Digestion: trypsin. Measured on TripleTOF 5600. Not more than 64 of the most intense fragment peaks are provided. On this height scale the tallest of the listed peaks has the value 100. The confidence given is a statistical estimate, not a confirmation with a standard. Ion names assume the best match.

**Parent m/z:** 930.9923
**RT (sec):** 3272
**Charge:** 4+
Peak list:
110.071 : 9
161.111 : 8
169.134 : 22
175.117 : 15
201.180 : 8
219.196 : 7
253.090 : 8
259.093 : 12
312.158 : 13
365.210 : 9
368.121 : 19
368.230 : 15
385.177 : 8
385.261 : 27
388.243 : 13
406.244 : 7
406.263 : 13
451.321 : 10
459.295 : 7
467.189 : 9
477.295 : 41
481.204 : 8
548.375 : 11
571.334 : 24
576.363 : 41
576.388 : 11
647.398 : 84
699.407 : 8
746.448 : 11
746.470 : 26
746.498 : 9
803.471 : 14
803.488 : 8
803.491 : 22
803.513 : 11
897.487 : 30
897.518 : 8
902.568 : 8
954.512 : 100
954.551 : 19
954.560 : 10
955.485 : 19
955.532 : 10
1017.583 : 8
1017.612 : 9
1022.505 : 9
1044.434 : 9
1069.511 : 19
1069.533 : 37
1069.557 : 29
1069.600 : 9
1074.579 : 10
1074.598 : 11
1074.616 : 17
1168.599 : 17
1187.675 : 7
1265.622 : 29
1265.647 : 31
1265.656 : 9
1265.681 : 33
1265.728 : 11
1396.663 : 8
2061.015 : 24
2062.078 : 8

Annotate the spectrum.
175.117 [y1]; 385.261 [y3]; 571.334 [y4]; 897.487 [y7]; 954.512 [y8]; 1069.533 [y9]; 1168.599 [y10]; 1265.656 [y11]; 406.263 [b1]; 477.295 [b2]; 576.363 [b3]; 647.398 [b4]; 746.470 [b5]; 803.491 [b6]; 902.568 [b7]; 1017.583 [b8]; 1074.616 [b9]; 1187.675 [b10]; 2061.015 [b17]; 368.230 [y3-NH3]; 548.375 [a3]; 253.090 [internal HD]; 368.121 [internal HDD]; 467.189 [internal VHDD]; 481.204 [internal EVHD]; 110.071 [H immonium]

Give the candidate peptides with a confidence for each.
(+304.21)-TAVAVGVDGIFMEVHDDPLNAPVDGPTQWPLR (very high, 99%)

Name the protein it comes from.
3-deoxy-8-phosphooctulonate synthase (Ahy_A04g017877, A0A445DCB5), residues 228 to 259.

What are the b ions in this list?
b1, b2, b3, b4, b5, b6, b7, b8, b9, b10 and b17.

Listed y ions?
y1, y3, y4, y7, y8, y9, y10 and y11.

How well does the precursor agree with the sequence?
The mass error is +12.8 ppm, as the calculated m/z is 930.9804.